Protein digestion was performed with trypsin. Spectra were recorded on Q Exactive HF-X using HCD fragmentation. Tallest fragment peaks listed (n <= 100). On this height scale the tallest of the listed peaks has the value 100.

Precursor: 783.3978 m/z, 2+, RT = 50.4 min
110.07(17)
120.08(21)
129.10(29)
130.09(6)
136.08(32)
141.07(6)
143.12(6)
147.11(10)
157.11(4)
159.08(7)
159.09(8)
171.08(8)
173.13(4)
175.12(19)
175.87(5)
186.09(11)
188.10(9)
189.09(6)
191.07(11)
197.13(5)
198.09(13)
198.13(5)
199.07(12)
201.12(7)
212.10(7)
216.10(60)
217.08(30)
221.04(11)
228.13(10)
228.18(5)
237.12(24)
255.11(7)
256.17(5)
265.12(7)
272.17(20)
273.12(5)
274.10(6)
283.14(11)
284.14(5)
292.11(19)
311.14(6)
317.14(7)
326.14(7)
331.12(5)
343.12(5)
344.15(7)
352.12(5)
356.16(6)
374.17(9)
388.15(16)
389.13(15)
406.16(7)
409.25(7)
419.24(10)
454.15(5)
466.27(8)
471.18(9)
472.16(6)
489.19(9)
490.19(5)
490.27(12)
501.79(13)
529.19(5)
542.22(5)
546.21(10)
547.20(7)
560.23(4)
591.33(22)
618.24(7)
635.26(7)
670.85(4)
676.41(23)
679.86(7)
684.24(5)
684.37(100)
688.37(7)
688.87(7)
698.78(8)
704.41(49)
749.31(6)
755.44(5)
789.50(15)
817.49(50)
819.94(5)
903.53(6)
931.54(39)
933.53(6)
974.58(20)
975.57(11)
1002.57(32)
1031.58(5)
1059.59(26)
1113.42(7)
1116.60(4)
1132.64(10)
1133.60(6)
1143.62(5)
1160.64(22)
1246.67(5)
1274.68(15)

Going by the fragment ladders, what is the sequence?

Precursor: m/z 783.3978; charge: 2+; neutral mass: 1564.781 Da.

Stepping through the y ions from the C-terminus, beginning from water plus a proton (19.018):
y2 191.07: +172.05 = possibly D + G
y3 292.11: +101.04 = T
y4 406.16: +114.05 = N
y(n) 635.26: +229.10 = possibly Q + T
y(n) 749.31: +114.05 = N
The whole peptide (MH+) lies 816.48 above the last y ion, matching an open gap

Here is the b series, read from the N-terminus and starting from a proton (1.007):
b2 256.17: +255.16 = possibly R + V
b3 419.24: +163.07 = Y
b4 490.27: +71.03 = A
b5 591.33: +101.06 = T
b6 704.41: +113.08 = L/I
b7 817.49: +113.08 = L/I
b8 931.54: +114.05 = N
b9 1002.57: +71.03 = A
b10 1059.59: +57.02 = G
b11 1160.64: +101.05 = T
b12 1274.68: +114.04 = N
(MH+ - H2O) less the final b ion: 273.10 = possibly S + W

Together the steps give [gap 255.16]YATLLNAGTNT[gap 172.05], with each open stretch written as its mass. Read L as L or I.

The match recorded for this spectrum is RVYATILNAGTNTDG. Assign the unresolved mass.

Gap 255.16 -> RV (255.170)
Gap 172.05 -> DG (172.048)
Total: 1564.785 Da calculated, 1564.781 Da from the precursor.

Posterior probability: 0.99
Identified fragments:
mz,ion
817.49,b7
704.41,b6
931.54,b8
1002.57,b9
136.08,imm. Y
1059.59,b10
676.41,a6
1160.64,b11
591.33,b5
974.58,a9
292.11,y3
388.15,y4-H2O
389.13,y4-NH3
789.50,a7
1274.68,b12
501.79,b9++
490.27,b4
191.07,y2
546.21,y6-H2O
419.24,b3
1132.64,a11
374.17,int. GTNT
489.19,y5-H2O
466.27,b8++
406.16,y4
255.11,int. GTN-H2O
409.25,b7++
344.15,int. NAGT
679.86,b13-NH3++
547.20,y6-NH3
618.24,y7-NH3
317.14,int. TNT
635.26,y7
688.37,b13++
749.31,y8
274.10,y3-H2O
273.12,int. GTN
1143.62,b11-NH3
331.12,int. NTD
256.17,b2
228.18,a2